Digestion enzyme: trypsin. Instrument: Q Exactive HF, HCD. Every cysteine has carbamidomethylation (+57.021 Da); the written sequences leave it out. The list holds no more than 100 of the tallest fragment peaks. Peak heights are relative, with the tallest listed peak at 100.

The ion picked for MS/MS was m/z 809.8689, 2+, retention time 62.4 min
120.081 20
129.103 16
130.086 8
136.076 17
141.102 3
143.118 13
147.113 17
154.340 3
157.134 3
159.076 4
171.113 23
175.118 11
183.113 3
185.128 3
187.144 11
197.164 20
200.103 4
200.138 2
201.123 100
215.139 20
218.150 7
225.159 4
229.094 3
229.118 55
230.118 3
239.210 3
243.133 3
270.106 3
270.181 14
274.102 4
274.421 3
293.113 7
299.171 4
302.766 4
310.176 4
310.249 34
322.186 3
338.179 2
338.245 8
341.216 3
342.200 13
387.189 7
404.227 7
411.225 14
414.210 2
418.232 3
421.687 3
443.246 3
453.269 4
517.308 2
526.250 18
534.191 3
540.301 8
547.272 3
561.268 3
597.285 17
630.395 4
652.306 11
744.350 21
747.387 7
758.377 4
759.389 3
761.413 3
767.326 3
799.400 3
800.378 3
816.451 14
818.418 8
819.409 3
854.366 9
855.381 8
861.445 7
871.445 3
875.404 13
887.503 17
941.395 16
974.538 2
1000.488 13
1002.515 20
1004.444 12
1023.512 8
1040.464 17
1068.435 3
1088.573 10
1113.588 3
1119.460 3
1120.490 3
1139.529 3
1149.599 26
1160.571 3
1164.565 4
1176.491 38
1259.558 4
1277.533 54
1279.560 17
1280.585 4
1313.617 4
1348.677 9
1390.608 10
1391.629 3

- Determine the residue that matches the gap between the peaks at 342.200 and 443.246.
  gap=101.046; residue=threonine (T); residue mass=101.048

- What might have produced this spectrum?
  DIITGDEMFADTYK
Match probability: 99%

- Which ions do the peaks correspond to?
  147.113: y(1)
310.176: y(2)
411.225: y(3)
526.250: y(4)
597.285: y(5)
875.404: y(7)
1004.444: y(8)
1119.460: y(9)
1176.491: y(10)
1277.533: y(11)
1390.608: y(12)
229.118: b(2)
342.200: b(3)
443.246: b(4)
744.350: b(7)
129.103: y(1)-H2O
130.086: y(1)-NH3
201.123: a(2)
159.076: int. TG
187.144: int. IT-CO
215.139: int. IT
274.102: int. TGD
387.189: int. ITGD
120.081: F immonium
136.076: Y immonium
Further peaks fit a co-eluting peptide: AVVAQFDAGELITQR, charge 2, m/z 809.43; its peaks: b(2) 171.113, y(1) 175.118, b(3) 270.181, b(4) 341.216, y(3) 404.227, y(4) 517.308, y(5) 630.395, y(9) 1002.515, y(12) 1348.677